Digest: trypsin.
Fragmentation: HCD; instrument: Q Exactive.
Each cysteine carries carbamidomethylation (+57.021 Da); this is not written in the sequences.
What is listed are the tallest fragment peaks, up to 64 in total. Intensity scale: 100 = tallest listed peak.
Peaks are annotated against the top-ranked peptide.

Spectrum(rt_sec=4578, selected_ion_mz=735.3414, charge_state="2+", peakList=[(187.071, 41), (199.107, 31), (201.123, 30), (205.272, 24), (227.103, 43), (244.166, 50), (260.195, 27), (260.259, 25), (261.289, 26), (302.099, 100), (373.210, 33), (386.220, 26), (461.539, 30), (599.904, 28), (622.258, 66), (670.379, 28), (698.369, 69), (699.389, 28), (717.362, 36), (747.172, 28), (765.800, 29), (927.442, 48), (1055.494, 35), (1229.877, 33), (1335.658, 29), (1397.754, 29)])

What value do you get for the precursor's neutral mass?
The calculation (m/z − 1.00728) × 2 returns 1468.668 Da.

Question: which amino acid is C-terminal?
That is lysine (K).

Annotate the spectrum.
302.099 = b3, 698.369 = y6, 244.166 = y2, 927.442 = y8, 187.071 = b2, 1055.494 = y9

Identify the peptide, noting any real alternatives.
DADLQNDPEDIPK (confident)

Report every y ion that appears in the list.
y2, y6, y8 and y9.

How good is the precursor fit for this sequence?
Compared with the calculated m/z (735.3414), the error amounts to +0.1 ppm.

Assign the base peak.
Identity of m/z 302.099: b3 - the first 3 residues (DAD), charge 1+.

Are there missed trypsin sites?
None were missed.